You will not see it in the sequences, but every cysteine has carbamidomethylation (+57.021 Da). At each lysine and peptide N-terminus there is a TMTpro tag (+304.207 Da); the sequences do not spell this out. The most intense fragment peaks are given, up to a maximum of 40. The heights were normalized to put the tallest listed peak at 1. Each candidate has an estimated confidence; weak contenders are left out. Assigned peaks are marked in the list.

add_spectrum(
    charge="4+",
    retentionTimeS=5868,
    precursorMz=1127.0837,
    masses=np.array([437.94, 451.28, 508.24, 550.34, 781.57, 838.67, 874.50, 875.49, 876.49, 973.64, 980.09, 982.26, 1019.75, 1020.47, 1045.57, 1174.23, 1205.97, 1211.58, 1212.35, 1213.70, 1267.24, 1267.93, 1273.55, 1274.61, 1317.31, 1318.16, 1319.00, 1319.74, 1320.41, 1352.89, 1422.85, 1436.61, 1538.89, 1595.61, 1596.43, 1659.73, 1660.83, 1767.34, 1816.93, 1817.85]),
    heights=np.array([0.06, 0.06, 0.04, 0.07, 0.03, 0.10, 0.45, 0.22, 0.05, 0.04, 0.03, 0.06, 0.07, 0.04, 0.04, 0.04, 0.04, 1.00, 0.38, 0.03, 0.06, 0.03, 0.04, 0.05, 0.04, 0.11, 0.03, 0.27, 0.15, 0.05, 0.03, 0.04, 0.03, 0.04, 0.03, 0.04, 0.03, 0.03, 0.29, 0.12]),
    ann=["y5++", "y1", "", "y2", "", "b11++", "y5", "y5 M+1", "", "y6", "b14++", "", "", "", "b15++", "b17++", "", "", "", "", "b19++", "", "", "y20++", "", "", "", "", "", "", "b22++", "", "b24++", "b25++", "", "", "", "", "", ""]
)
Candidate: QTRPVQSWLCDPDAMEQGETPLTMLQSQVPNIVK
Certainty: fairly high, 90%
Molecular formula: C183[13C]14H320N48[15N]4O61S3 | Monoisotopic mass: 4504.3050 Da | Intensity explained: 31% | Backbone bonds with an ion: 12 of 33 | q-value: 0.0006 | Protein match: Cullin-associated NEDD8-dissociated protein 1 (CAND1, Q86VP6) | Precursor neutral mass: 4504.306 Da | Order taken from the database: Q1-D11, P12-A14, E16-Q17, G18-E19, T20-L22, T23-M24, Q26-Q28, P30-I32

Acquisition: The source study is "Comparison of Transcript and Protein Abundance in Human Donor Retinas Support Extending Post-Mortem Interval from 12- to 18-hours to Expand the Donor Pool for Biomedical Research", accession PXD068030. Sampled organism(s): Homo sapiens. Experimental condition: material: retina (macular punch inferior to fovea); mixed in multiplex: post-mortem interval 12 h and 18 h, 7 donors; fraction: high pH fraction 31% acetonitrile. The protease here was trypsin. Which instrument and fragmentation? Orbitrap Eclipse and CID. Fragment m/z values are accurate only to about 0.5.